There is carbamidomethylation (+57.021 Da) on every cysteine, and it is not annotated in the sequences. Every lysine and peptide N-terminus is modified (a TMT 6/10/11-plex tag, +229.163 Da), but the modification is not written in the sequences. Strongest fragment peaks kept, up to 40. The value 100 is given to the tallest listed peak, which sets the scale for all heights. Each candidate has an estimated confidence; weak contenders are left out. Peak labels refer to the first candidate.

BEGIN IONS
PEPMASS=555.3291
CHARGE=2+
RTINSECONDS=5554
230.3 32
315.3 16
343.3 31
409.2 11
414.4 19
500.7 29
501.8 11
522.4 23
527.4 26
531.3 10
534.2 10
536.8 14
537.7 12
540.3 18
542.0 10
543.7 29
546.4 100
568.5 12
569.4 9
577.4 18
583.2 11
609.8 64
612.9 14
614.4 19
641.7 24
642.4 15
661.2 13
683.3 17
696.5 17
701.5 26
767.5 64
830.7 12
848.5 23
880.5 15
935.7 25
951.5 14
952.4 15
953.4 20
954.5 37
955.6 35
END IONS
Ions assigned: 315.3 -> a1, 343.3 -> b1, 409.2 -> y3, 414.4 -> b2, 527.4 -> b3, 546.4 -> prec-H2O(2+), 583.2 -> y5, 614.4 -> b4, 696.5 -> y6, 701.5 -> b5, 767.5 -> y7, 848.5 -> b6, 935.7 -> b7
Sequences that fit:
#1 LALSSFSR (confident)
Formula: C47[13C]4H85N12[15N]O14; Theoretical neutral mass: 1108.6443 Da; Precursor mass error: -0.6 ppm; Backbone bonds with an ion: 7 of 7; Organism: Paratrimastix pyriformis; Residues whose order the peaks leave open: none

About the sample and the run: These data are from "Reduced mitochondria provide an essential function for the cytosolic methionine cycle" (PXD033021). The sample was taken from Paratrimastix pyriformis. Conditions of this sample: material: cells; tmt channels: differential centrifugation subcellular fractions (LOPIT). The proteins were cleaved with trypsin. Setup: Orbitrap Fusion, CID. Low-resolution MS/MS; allow 0.5 m/z on fragment masses.